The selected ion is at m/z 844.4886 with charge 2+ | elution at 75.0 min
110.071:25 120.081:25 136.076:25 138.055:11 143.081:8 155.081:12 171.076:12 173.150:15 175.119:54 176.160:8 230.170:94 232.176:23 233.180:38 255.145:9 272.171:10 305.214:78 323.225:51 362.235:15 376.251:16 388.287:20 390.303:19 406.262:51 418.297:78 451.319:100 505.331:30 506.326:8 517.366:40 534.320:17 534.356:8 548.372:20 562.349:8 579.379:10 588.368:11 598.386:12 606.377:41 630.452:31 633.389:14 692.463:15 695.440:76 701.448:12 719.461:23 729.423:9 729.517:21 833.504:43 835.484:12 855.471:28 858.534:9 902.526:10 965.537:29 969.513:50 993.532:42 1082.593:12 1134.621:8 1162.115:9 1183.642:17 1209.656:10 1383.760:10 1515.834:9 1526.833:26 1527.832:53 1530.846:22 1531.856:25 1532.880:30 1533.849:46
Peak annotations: 120.081 (immonium F); 305.214 (tag ion); 406.262 (b1); 451.319 (y1); 505.331 (b2); 588.368 (b3-H2O); 598.386 (y2); 606.377 (b3); 695.440 (y3); 701.448 (b4-H2O); 719.461 (b4); 833.504 (b5); 835.484 (precursor-H2O 2+); 855.471 (y4); 965.537 (a6); 969.513 (y5); 993.532 (b6); 1082.593 (y6); 1183.642 (y7)
Assignment: [TMTpro]-TVTINC[Carbamidomethyl]PFK[TMTpro], 0.99
Modified residues: a TMTpro tag on the N-terminus, carbamidomethylation on C6 and a TMTpro tag on K9
Elemental formula: C64[13C]14H128N14[15N]4O20S
Theoretical neutral mass: 1686.9624 Da
Error: +0.1 ppm
Matched intensity: 41%
Cleavages seen: 8 of 8
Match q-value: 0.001
From protein: Polymeric immunoglobulin receptor (PIGR, P01833)
Residues: 147-155
Taxon: Homo sapiens
Precursor neutral mass: 1686.963 Da
Residues whose order the peaks leave open: none

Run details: The sample material stems from Homo sapiens. Digestion of the proteins employed trypsin. Fragment spectra were generated by HCD and measured on Orbitrap Exploris 480.